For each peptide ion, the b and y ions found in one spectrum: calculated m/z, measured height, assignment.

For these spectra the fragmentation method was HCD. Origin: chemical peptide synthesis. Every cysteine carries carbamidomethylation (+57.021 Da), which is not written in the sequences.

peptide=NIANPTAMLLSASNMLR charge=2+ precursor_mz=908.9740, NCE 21
mz: 1404.734, int: 999 y13;
mz: 228.134, int: 452 b2;
mz: 413.214, int: 424 b4;
mz: 778.388, int: 397 y7;
mz: 1518.777, int: 370 y14;
mz: 891.472, int: 315 y8;
mz: 299.171, int: 287 b3;
mz: 1135.596, int: 233 y10;
mz: 1004.556, int: 205 y9;
mz: 759.892, int: 178 y14^2;
mz: 1589.814, int: 164 y15;
mz: 691.356, int: 150 y6;
mz: 702.871, int: 137 y13^2;
mz: 795.411, int: 137 y15^2;
mz: 620.318, int: 110 y5;
mz: 1206.633, int: 110 y11;
mz: 682.352, int: 96 b7;
mz: 813.392, int: 96 b8;
mz: 1039.560, int: 96 b10;
mz: 533.286, int: 82 y4;
mz: 926.476, int: 82 b9;
mz: 1307.681, int: 82 y12;
mz: 175.119, int: 55 y1

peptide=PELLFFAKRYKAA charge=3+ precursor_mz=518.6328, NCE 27
mz: 664.398, int: 999 y11^2;
mz: 728.919, int: 749 y12^2;
mz: 227.103, int: 380 b2;
mz: 607.856, int: 360 y10^2;
mz: 551.314, int: 260 y9^2;
mz: 608.352, int: 200 y5;
mz: 551.824, int: 140 b9^2;
mz: 340.187, int: 130 b3;
mz: 697.403, int: 80 b11^2;
mz: 477.780, int: 60 y8^2;
mz: 807.484, int: 60 y7;
mz: 161.092, int: 50 y2;
mz: 453.271, int: 40 b4;
mz: 736.446, int: 40 y6;
mz: 954.552, int: 40 y8;
mz: 600.339, int: 30 b5;
mz: 368.727, int: 20 y6^2;
mz: 404.245, int: 20 y7^2;
mz: 1101.620, int: 20 y9;
mz: 289.187, int: 10 y3;
mz: 747.408, int: 10 b6

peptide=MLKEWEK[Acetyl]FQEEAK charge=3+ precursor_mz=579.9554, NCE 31
mz: 751.362, int: 999 y6;
mz: 747.367, int: 849 y11^2;
mz: 803.909, int: 599 y12^2;
mz: 604.294, int: 519 y5;
mz: 921.468, int: 370 y7;
mz: 476.235, int: 330 y4;
mz: 218.150, int: 310 y2;
mz: 1236.589, int: 210 y9;
mz: 817.391, int: 190 b6;
mz: 147.113, int: 170 y1;
mz: 1365.632, int: 160 y10;
mz: 502.269, int: 150 b4;
mz: 688.349, int: 140 b5;
mz: 987.497, int: 140 b7;
mz: 245.132, int: 130 b2;
mz: 1050.510, int: 130 y8;
mz: 461.237, int: 120 y7^2;
mz: 347.193, int: 110 y3;
mz: 494.252, int: 90 b7^2;
mz: 376.185, int: 70 y6^2;
mz: 373.227, int: 40 b3;
mz: 409.199, int: 30 b6^2;
mz: 696.337, int: 30 b10^2;
mz: 1134.565, int: 30 b8;
mz: 618.798, int: 20 y9^2;
mz: 302.650, int: 10 y5^2

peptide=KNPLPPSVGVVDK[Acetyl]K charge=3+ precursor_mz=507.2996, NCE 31
mz: 687.404, int: 999 y6;
mz: 531.314, int: 659 y4;
mz: 453.282, int: 579 b4;
mz: 317.218, int: 509 y2;
mz: 734.420, int: 380 b7;
mz: 432.245, int: 360 y3;
mz: 550.335, int: 210 b5;
mz: 890.509, int: 210 b9;
mz: 534.308, int: 180 y10^2;
mz: 630.382, int: 180 y5;
mz: 873.504, int: 140 y8;
mz: 786.472, int: 130 y7;
mz: 275.671, int: 110 b5^2;
mz: 970.557, int: 90 y9;
mz: 147.113, int: 70 y1;
mz: 437.256, int: 70 y8^2;
mz: 445.758, int: 70 b9^2;
mz: 833.488, int: 70 b8;
mz: 485.782, int: 50 y9^2;
mz: 340.198, int: 40 b3;
mz: 367.713, int: 40 b7^2;
mz: 243.145, int: 30 b2;
mz: 266.160, int: 30 y4^2;
mz: 324.197, int: 30 b6^2;
mz: 495.293, int: 30 b10^2;
mz: 989.578, int: 30 b10;
mz: 315.695, int: 20 y5^2;
mz: 227.145, int: 10 b4^2;
mz: 1067.609, int: 10 y10